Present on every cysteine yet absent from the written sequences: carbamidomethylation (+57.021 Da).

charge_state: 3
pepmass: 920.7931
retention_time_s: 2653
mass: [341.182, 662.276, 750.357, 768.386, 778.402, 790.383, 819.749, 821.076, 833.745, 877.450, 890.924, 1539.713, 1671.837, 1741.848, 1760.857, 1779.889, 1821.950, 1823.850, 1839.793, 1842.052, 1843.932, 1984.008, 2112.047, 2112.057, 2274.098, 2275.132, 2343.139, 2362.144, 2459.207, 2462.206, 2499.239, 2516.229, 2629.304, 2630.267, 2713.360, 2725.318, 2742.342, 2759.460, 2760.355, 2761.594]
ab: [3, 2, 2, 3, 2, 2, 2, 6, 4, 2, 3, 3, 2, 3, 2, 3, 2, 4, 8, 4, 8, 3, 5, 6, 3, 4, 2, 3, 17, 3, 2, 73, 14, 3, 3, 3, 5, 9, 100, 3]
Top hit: MIGPSYQEIADKYSEKDTEMLALK (90%)
Modified residues: none | Molecular formula: C121H194N28O41S2 | Calculated monoisotopic mass: 2759.3398 Da | Explained intensity: 70% | Cleavages seen: 9 of 23 | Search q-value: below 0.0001
What each peak is:
2760.36 precursor
2516.23 y22
2459.21 y21
2629.30 y23
2112.06 y18
2275.13 y19
1823.85 b16-NH3
2362.14 y20
1741.85 y15
1984.01 y17
778.40 y13 2+
2499.24 y22-NH3

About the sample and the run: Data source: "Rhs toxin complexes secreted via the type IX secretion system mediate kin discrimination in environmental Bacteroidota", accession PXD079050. Sample species: Chryseobacterium nematophagum. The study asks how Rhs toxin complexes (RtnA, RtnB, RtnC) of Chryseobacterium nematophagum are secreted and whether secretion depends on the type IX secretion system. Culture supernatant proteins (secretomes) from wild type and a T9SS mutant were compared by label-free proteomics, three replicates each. Conditions of this sample: material: culture supernatant (secreted proteins); time: overnight culture; extract: TCA precipitation. The proteins underwent trypsin digestion. Acquisition instrument: timsTOF HT.